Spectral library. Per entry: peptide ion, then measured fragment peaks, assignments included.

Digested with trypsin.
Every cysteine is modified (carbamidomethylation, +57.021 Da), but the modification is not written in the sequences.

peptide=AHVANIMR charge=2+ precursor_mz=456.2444
110.070 (0.023) [immonium H]
136.086 (0.019)
157.134 (0.024)
166.060 (0.024)
175.116 (0.025) [y1]
181.103 (0.050) [b4-H2O^2]
181.114 (0.031)
185.127 (0.016)
192.075 (0.097)
207.109 (0.022)
209.101 (0.410) [b2]
209.140 (0.020) [HV-CO internal]
237.135 (0.019) [HV internal]
244.156 (0.025)
244.168 (0.046)
277.086 (0.015)
285.157 (0.023) [VAN internal]
289.132 (0.014) [y2-NH3]
290.160 (0.020) [b3-H2O]
308.171 (0.157) [b3]
336.153 (0.015)
379.208 (0.024) [b4]
403.203 (0.040)
406.125 (0.020)
407.231 (0.034)
447.734 (0.033) [prec-NH3^2]
493.247 (0.021) [b5]
496.249 (0.014)
498.257 (0.014)
506.301 (0.026)
531.249 (0.019)
531.274 (0.049)
533.284 (0.061) [y4]
533.309 (0.014)
604.250 (0.016)
604.324 (0.542) [y5]
635.333 (0.033)
635.358 (0.018)
668.254 (0.015)
678.337 (0.013)
687.328 (0.021)
687.360 (0.029)
703.392 (0.794) [y6]
704.366 (0.071)
704.411 (0.090)
737.390 (0.024)
738.369 (0.013)
746.378 (0.014)
764.380 (0.034)
774.365 (0.025)
786.428 (0.027)
836.451 (0.014)
840.450 (0.143) [y7]
847.424 (0.074)
857.445 (0.019)
857.484 (0.019)
876.469 (0.043)
894.401 (0.024)
911.488 (1.000) [prec]
912.424 (0.061)
1015.474 (0.018)
1031.506 (0.013)
1182.595 (0.049)
1348.716 (0.022)
Reliability: 0.99